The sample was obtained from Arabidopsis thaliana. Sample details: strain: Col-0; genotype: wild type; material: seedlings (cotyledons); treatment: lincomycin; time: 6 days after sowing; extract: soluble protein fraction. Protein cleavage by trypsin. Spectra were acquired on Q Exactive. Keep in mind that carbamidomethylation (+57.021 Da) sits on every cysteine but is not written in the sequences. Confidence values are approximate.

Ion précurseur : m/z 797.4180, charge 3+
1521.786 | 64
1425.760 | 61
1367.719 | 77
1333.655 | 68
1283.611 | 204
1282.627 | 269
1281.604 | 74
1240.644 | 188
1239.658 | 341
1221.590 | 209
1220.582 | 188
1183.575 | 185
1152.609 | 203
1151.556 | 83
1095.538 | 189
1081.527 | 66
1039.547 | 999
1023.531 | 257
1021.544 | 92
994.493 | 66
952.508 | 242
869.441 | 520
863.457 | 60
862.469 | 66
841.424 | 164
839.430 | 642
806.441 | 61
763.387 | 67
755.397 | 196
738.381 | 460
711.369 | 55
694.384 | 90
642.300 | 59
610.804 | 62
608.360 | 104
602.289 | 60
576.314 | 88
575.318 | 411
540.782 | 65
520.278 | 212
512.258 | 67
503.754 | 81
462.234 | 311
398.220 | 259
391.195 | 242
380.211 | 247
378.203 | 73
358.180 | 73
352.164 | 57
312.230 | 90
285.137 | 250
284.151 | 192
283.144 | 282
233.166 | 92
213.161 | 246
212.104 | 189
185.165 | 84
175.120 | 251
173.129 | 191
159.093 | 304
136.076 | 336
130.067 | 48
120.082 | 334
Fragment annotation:
175.12	y1
391.20	y3
462.23	y4
575.32	y5
738.38	y6
839.43	y7
952.51	y8
1039.55	y9
520.28	y9(2+)
1152.61	y10
1239.66	y11
1367.72	y13
1521.79	y15
285.14	b2
398.22	b3
608.36	b5
755.40	b6
378.20	b6(2+)
869.44	b7
512.26	b9(2+)
1151.56	b11
1021.54	y9-18
380.21	b3-18
503.75	b9-17(2+)
1220.58	b12-18
1221.59	b12-17
610.80	b12-18(2+)
1333.66	b13-18
212.10	NP internal
283.14	PGGA internal
358.18	PIM(ox) internal
120.08	imm F
136.08	imm Y
Best candidate: HFLPIM(ox)NPGGASISLTYIASER, 0.99
Modifications: oxidation on M6
Error: +9.3 ppm
Observed mass: 2389.232 Da